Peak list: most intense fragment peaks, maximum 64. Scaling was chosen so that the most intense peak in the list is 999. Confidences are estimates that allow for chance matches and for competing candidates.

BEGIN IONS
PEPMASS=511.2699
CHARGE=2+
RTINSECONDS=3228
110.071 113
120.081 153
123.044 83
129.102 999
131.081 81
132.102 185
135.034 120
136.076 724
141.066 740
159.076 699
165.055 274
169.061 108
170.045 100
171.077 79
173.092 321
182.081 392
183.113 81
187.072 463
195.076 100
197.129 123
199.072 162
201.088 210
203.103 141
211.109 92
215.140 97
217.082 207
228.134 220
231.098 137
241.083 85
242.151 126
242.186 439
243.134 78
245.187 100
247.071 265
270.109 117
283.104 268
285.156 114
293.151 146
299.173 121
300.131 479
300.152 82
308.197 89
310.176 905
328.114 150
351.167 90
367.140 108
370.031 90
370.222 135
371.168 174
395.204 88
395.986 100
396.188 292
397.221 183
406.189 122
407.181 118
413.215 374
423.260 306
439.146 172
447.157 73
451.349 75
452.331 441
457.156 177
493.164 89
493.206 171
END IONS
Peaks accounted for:
ion	m/z
y1 +Y	182.081
y2 +K	310.176
y3 +L	423.260
b2 +GE	187.072
b3 +L	300.152
y2-NH3	293.151
b2-H2O	169.061
b4-H2O	396.188
a2	159.076
LNG internal	285.156
GQL internal	299.173
NGQ internal	300.131
LNGQ internal	413.215
imm Y	136.076
Call: GELNGQLKY - highly likely
Modifications: none | Molecular formula: C45H72N12O15 | Calculated mass: 1020.5240 Da | Share of listed intensity explained: 37% | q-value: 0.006 | Protein match: Sodium channel and clathrin linker 1 (SCLT1, Q96NL6) | Measured neutral mass: 1020.525 Da | Order not fixed by the main ion series: G1-E2, N4-Q6

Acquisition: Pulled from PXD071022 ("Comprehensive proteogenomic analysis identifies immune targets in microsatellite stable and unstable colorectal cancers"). organism=Homo sapiens. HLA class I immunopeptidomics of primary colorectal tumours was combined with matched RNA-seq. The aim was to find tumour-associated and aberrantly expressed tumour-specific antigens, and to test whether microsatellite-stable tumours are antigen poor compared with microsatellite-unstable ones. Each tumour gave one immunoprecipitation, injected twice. Conditions of this sample: material: primary tumor tissue (sigmoid colon); clinical group: colon adenocarcinoma; extract: HLA class I peptides (W6/32 immunoprecipitation). Note that the peptides were measured with no protease digestion. Mass spectrometer: Orbitrap Ascend.